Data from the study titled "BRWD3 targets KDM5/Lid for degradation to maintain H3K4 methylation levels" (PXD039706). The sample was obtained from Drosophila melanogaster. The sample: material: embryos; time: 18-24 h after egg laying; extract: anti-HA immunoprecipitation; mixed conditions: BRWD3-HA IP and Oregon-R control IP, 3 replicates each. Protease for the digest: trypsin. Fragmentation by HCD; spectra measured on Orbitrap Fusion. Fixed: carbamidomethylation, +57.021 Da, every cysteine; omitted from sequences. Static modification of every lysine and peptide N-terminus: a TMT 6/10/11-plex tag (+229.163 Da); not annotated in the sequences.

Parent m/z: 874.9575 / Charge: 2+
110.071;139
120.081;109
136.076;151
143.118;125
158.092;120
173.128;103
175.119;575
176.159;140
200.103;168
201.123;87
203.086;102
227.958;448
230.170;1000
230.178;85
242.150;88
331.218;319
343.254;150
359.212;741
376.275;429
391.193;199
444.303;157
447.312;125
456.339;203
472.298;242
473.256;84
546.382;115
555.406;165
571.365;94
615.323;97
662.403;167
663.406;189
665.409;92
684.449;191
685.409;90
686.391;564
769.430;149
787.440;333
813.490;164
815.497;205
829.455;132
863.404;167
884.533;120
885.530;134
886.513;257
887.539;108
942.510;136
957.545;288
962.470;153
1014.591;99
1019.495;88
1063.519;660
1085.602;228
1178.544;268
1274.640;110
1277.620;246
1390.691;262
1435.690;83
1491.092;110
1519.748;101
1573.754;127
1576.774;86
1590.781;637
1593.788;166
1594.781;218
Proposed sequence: EIVDTVAQLCSER
ID confidence: 99%
Modified residues: only the fixed ones; Chemical formula: C70[13C]4H126N19[15N]O26S; Bonds covered: 10 of 12; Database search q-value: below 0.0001; From protein: Short stop, isoform H (shot, A1Z9J3); Species: Drosophila melanogaster; Precursor neutral mass: 1747.900 Da; Stretches of unproven order: L9-C10, S11-E12
Ion assignments: 158.092 [y1-NH3], 173.128 [internal-TV-CO], 175.119 [y1], 200.103 [internal-AQ], 201.123 [internal-TV], 230.170 [cleaved tag], 242.150 [internal-QL], 331.218 [a1], 359.212 [b1], 391.193 [y3], 444.303 [a2], 472.298 [b2], 571.365 [b3], 686.391 [b4], 769.430 [b5-H2O], 787.440 [b5], 863.404 [y7], 886.513 [b6], 957.545 [b7], 962.470 [y8], 1063.519 [y9], 1085.602 [b8], 1178.544 [y10], 1277.620 [y11], 1390.691 [y12]